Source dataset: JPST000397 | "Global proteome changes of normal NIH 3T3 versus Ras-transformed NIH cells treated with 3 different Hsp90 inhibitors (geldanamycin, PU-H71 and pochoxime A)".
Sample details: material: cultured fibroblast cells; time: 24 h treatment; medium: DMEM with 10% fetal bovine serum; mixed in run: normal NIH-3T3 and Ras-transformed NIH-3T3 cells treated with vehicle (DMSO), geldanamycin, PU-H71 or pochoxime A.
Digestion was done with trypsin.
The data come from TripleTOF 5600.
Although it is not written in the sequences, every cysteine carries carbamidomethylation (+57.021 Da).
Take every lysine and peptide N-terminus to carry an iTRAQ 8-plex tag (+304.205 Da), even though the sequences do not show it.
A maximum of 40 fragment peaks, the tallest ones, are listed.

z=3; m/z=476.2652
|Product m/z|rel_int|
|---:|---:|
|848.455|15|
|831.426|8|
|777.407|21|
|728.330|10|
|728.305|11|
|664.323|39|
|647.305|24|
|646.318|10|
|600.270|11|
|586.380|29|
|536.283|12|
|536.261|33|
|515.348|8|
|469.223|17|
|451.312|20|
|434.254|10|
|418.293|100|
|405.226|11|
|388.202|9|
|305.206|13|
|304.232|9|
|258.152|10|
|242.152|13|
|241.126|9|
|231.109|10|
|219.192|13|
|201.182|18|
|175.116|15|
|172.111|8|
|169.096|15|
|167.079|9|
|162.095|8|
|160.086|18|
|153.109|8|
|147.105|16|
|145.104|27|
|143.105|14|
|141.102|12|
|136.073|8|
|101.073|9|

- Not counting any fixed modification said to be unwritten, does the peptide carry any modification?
  Yes. To be listed: oxidation on M8.

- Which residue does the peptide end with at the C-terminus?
  Arginine, symbol R.

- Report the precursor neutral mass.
  The value is 1425.774 Da, the product of (m/z − 1.00728) and 3.

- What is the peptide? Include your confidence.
  LPALQMFM(ox)R
Estimated probability: 95%

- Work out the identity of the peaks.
  175.116  y1
405.226  y3-CH4SO
418.293  b1
469.223  y3
515.348  b2
536.261  y4-CH4SO
586.380  b3
600.270  y4
664.323  y5-CH4SO
728.330  y5
777.407  y6-CH4SO

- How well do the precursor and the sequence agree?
  The m/z should be 476.2666 in theory, so the error is -2.9 ppm.

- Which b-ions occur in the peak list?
  b1, b2 and b3.

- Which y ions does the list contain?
  y1, y3, y4 and y5.

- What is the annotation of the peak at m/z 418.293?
  What appears at m/z 418.293 is b1, namely the first residue (L), charge 1+.